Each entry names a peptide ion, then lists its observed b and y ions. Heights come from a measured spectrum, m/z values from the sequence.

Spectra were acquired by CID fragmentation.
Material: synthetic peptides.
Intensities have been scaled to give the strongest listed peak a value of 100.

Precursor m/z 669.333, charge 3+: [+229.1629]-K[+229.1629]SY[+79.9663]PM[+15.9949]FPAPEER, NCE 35
(294.218) 17 b1²⁺
(301.151) 1 y5²⁺
(304.162) 65 y2
(337.734) 12 b2²⁺
(349.677) 4 y6²⁺
(423.211) 2 y7²⁺
(433.204) 2 y3
(459.249) 34 b3²⁺
(496.729) 1 y8²⁺
(507.775) 6 b4²⁺
(530.257) 33 y4
(545.255) 13 y9²⁺
(581.293) 21 b5²⁺
(587.428) 9 b1
(601.294) 8 y5
(654.827) 48 b6²⁺
(674.460) 2 b2
(698.347) 92 y6
(703.353) 10 b7²⁺
(710.286) 1 y11²⁺
(738.872) 79 b8²⁺
(787.398) 2 b9²⁺
(845.415) 27 y7
(851.919) 100 b10²⁺
(916.441) 31 b11²⁺
(917.490) 22 b3
(992.451) 2 y8
(1089.503) 15 y9
(1161.578) 2 b5
(1308.646) 5 b6
(1419.565) 3 y11

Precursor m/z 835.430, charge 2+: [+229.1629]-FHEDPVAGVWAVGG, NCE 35
(489.246) 2 y5
(513.266) 3 b7²⁺
(541.777) 11 b8²⁺
(591.311) 16 b9²⁺
(643.340) 1 b3
(647.315) 2 y13²⁺
(684.351) 26 b10²⁺
(716.373) 1 y8
(719.869) 100 b11²⁺
(758.367) 7 b4
(769.404) 31 b12²⁺
(797.914) 15 b13²⁺
(912.494) 2 y10
(954.488) 5 b6
(1025.525) 5 b7
(1082.547) 2 b8
(1181.615) 11 b9

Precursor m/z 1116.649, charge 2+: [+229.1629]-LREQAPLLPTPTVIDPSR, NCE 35
(359.204) 27 y3
(499.355) 1 b2
(628.398) 2 b3
(756.457) 1 b4
(773.961) 2 b12²⁺
(823.496) 1 b13²⁺
(827.494) 2 b5
(884.484) 2 y8
(924.546) 2 b6
(937.551) 8 b15²⁺
(945.526) 2 y17²⁺
(985.531) 1 y9
(1029.594) 3 b17²⁺
(1037.630) 3 b7
(1082.584) 6 y10
(1150.715) 5 b8
(1195.668) 1 y11
(1308.752) 3 y12
(1348.815) 2 b10
(1405.805) 4 y13
(1476.842) 2 y14
(1546.915) 1 b12
(1604.901) 1 y15
(1645.984) 1 b13
(1733.943) 2 y16
(1759.068) 2 b14
(1874.095) 100 b15

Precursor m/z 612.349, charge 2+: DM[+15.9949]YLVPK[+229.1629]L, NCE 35
(263.070) 2 b2
(343.244) 2 y4²⁺
(426.133) 6 b3
(481.318) 4 y6²⁺
(489.360) 4 y2
(539.217) 22 b4
(546.802) 20 b7²⁺
(586.413) 100 y3
(638.285) 69 b5
(685.481) 17 y4
(798.565) 5 y5
(961.628) 4 y6